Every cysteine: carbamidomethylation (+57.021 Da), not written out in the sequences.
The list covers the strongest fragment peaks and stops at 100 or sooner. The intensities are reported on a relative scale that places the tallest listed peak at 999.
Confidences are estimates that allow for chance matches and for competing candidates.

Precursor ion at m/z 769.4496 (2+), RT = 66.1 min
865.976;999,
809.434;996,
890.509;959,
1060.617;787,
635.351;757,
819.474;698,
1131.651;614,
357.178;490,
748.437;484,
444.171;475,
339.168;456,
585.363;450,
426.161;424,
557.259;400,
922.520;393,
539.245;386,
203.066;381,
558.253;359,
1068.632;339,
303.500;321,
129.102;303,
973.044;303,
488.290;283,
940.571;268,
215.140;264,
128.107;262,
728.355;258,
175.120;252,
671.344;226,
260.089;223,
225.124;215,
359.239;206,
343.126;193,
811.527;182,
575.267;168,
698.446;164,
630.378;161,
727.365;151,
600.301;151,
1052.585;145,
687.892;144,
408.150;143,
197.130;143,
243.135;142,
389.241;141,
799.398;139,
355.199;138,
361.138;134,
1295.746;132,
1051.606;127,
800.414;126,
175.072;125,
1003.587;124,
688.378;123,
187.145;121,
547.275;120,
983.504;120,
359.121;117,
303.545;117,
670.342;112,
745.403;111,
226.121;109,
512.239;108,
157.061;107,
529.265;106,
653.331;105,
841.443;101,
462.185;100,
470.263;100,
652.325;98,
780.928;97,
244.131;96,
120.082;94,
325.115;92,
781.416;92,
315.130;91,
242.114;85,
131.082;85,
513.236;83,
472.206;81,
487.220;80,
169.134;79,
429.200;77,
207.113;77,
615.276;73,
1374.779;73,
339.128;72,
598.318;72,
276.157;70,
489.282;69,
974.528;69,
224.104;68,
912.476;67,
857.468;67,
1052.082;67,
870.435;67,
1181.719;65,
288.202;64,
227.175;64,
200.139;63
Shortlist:
1) (+42.01)-ISNIQEILPVLEK	good
Modifications: acetylation on the N-terminus; Error: +5.4 ppm; Backbone bonds with an ion: 9 of 12; Neutral mass: 1536.885 Da
Peak labels:
ion	m/z
a1	128.107
y1-H2O	129.102
a2	215.140
b2-H2O	225.124
b2	243.135
y2	276.157
b3-H2O	339.168
b3	357.178
y3	389.241
b4	470.263
y5	585.363
b5	598.318
y6	698.446
b6	727.365
y7	811.527
y8	940.571
y9-NH3	1051.606
y9	1068.632
b10-H2O	1131.651
y10	1181.719

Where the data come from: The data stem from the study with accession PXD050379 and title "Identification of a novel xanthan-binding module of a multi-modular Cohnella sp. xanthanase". The sample originates from Cohnella sp. Proteins were subjected to digestion with trypsin. Fragmentation was carried out by HCD, with Q Exactive HF as the instrument.